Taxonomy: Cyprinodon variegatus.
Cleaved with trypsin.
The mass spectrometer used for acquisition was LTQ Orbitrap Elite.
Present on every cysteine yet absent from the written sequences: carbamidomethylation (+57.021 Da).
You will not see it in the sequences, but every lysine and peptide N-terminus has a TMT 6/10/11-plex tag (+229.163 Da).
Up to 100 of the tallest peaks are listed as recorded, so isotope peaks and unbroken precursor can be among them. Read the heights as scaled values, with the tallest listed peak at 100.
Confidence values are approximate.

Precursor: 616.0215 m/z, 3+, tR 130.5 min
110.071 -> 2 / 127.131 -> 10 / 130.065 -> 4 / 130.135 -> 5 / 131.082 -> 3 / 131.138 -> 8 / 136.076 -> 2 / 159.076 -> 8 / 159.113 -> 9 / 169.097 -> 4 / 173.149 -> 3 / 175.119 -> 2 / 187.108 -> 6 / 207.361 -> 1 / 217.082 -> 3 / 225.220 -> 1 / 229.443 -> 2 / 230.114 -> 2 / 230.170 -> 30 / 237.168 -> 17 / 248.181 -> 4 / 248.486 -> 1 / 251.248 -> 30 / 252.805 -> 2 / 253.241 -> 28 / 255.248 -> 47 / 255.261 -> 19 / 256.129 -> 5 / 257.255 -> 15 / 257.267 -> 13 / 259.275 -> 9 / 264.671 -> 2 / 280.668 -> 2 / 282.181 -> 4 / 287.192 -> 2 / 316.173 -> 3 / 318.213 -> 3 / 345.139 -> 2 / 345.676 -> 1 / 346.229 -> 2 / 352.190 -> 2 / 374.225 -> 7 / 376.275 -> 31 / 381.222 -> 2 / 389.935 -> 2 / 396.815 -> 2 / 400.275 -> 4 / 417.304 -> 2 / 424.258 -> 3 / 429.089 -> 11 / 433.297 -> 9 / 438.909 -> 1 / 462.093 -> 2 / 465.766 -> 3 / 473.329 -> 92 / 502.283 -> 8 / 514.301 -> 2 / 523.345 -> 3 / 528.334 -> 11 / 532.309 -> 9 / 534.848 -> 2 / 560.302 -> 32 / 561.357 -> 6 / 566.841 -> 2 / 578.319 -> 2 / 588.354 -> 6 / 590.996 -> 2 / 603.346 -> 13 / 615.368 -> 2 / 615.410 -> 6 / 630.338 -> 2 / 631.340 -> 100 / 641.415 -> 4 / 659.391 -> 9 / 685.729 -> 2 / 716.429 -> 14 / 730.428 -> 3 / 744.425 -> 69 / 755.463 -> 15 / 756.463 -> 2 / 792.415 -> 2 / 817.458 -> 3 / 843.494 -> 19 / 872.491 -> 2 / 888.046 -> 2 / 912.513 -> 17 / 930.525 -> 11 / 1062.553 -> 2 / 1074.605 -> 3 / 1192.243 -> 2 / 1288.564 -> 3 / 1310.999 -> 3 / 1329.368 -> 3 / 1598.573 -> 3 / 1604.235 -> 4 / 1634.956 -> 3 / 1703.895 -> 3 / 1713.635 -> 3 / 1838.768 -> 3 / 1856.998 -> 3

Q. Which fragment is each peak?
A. 127.13: reporter, 130.14: reporter, 131.08: internal SA-28, 131.14: reporter, 159.08: internal SA, 159.11: internal VS-28, 169.10: internal VS-18, 187.11: internal VS, 230.11: internal SAA, 230.17: cleaved tag, 237.17: y2^2+, 287.19: b1, 345.14: internal SAAD, 346.23: a2, 374.23: b2, 376.28: y1, 473.33: y2, 502.28: y8^2+, 532.31: a3, 560.30: b3, 588.35: y3, 603.35: a4, 631.34: b4, 659.39: y4, 716.43: a5, 730.43: y5, 744.43: b5, 817.46: y6, 843.49: b6, 912.51: b7-18, 930.53: b7

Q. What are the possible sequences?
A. GSWALVSVSAADPK, probability 0.99

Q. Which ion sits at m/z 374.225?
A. The ion b2 accounts for m/z 374.225: the first 2 residues (GS), charge 1+.

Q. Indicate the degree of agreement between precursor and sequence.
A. The theoretical m/z is 616.0207, which gives an error of +1.3 ppm.